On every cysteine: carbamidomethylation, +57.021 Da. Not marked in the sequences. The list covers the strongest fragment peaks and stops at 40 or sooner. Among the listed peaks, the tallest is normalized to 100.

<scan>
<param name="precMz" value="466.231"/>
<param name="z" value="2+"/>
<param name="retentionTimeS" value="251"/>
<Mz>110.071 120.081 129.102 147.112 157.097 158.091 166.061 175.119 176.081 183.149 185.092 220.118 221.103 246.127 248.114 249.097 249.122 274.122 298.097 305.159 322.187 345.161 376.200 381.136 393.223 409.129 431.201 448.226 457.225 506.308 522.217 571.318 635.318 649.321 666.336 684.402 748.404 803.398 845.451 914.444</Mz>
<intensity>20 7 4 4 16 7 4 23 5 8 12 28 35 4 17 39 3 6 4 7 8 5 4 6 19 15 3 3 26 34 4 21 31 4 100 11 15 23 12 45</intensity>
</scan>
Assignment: QHCLAFR, probability 99%
Formula: C40H62N14O10S
Matched intensity: 58%
Bond coverage: 6 of 6
Measured neutral mass: 930.447 Da
Fragment assignments:
110.071 Imm-H
120.081 Imm-F
158.091 y1-17
175.119 y1
246.127 int(CL-28)
248.114 b2-18
249.097 b2-17
274.122 int(CL)
298.097 int(HC)
305.159 y2-17
322.187 y2
345.161 int(CLA)
376.200 y3-17
393.223 y3
409.129 b3-17
457.225 p-18(2+)
506.308 y4
522.217 b4-17
666.336 y5
803.398 y6

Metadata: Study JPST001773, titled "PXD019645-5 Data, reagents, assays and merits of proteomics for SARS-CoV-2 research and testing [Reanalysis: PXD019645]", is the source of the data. The protein sample was treated with trypsin for digestion. Which instrument? Orbitrap Fusion Lumos.